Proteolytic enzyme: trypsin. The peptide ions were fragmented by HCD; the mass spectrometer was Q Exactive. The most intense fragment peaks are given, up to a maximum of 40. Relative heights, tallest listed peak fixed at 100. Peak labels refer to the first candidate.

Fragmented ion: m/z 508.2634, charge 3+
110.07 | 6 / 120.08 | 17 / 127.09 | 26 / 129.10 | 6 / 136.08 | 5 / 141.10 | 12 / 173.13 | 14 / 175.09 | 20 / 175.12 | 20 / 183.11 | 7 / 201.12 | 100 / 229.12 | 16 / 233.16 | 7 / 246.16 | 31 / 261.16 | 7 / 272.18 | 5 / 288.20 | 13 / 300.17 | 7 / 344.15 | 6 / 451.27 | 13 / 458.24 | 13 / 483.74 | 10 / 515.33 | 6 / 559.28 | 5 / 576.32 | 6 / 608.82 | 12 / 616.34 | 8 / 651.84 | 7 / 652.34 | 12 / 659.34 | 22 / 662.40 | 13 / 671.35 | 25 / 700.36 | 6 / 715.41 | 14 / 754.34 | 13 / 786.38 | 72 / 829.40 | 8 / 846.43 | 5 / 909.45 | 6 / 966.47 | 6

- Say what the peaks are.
  y1 +R = 175.12, y2 +A = 246.16, y4 +PD = 458.24, y6 +LE = 700.36, y7 +E = 829.40, y8 +H = 966.47, y8++ = 483.74, y11-H2O++ = 651.84, y11-NH3++ = 652.34, a2 = 175.09, H immonium = 110.07

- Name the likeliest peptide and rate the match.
  AMQLIHELEPDAR 90%

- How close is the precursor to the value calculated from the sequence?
  Theory gives m/z 508.2609; the error is then +4.9 ppm.